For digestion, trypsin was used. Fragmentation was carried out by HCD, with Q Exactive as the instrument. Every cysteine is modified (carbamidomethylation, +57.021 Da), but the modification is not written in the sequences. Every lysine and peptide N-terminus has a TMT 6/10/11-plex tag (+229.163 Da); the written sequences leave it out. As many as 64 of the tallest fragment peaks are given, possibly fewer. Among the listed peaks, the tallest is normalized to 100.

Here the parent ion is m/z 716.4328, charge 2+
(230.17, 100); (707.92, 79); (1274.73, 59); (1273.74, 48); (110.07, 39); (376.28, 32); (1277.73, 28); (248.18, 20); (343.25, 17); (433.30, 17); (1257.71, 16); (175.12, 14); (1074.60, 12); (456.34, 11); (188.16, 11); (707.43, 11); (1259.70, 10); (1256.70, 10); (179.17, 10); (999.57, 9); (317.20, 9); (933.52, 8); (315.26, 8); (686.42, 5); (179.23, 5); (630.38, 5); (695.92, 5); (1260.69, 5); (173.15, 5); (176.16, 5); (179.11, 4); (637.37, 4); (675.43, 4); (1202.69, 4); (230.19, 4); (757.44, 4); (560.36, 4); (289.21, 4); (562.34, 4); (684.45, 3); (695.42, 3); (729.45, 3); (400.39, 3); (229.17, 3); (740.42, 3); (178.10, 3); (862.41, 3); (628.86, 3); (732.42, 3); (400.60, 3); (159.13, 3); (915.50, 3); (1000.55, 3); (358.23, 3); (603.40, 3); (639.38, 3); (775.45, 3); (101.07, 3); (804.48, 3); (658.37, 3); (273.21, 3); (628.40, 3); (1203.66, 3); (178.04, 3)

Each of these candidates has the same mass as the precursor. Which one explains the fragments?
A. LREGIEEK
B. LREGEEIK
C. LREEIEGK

Selected: C, LREEIEGK.

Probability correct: 0.99
Matched peaks:
mz,ion
230.17,intact tag
315.26,a1+
343.25,b1+
376.28,y1+
433.30,y2+
562.34,y3+
628.40,b3+
675.43,y4+
707.43,p-H2O++
707.92,p-NH3++
729.45,a4+
740.42,b4-NH3+
757.44,b4+
804.48,y5+
915.50,y6-H2O+
933.52,y6+
999.57,b6+